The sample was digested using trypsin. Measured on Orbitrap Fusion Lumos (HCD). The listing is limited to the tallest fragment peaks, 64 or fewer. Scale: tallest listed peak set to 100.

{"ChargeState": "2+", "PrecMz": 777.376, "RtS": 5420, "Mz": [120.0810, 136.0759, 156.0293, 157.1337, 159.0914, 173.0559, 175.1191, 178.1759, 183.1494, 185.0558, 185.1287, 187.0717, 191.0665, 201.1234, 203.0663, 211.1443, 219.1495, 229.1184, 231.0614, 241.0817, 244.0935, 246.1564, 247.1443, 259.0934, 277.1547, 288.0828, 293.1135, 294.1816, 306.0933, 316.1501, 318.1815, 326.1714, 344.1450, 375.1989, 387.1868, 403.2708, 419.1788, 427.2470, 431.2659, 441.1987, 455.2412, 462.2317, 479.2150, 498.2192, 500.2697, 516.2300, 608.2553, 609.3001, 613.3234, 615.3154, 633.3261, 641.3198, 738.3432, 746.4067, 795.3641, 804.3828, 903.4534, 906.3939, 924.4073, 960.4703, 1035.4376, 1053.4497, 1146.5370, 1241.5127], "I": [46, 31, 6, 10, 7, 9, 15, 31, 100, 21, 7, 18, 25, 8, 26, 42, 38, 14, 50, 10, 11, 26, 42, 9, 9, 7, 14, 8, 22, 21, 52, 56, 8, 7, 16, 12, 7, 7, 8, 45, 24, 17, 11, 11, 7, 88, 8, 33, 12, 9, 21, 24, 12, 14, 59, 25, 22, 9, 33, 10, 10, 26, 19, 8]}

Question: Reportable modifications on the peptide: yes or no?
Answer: None to report.

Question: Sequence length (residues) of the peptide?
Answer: Residue count: 14.

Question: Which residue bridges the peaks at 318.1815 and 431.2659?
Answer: Observed difference: 113.0844. Matching residue: leucine or isoleucine (L/I). Residue mass: 113.0841.

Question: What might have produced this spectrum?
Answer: FVAISDLYEPIDDG (prob. 99%)

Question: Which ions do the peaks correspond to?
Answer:
- 120.0810: imm. F
- 136.0759: imm. Y
- 173.0559: y_2-H2O+
- 191.0665: y_2+
- 219.1495: a_2+
- 247.1443: b_2+
- 288.0828: y_3-H2O+
- 306.0933: y_3+
- 316.1501: int. ISD
- 318.1815: b_3+
- 326.1714: int. PID
- 344.1450: int. IDD
- 387.1868: int. AISD
- 403.2708: a_4+
- 419.1788: y_4+
- 431.2659: b_4+
- 441.1987: int. PIDD
- 479.2150: int. SDLY
- 498.2192: y_5-H2O+
- 516.2300: y_5+
- 615.3154: b_6-H2O+
- 633.3261: b_6+
- 746.4067: b_7+

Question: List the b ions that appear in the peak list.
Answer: b2, b3, b4, b6 and b7.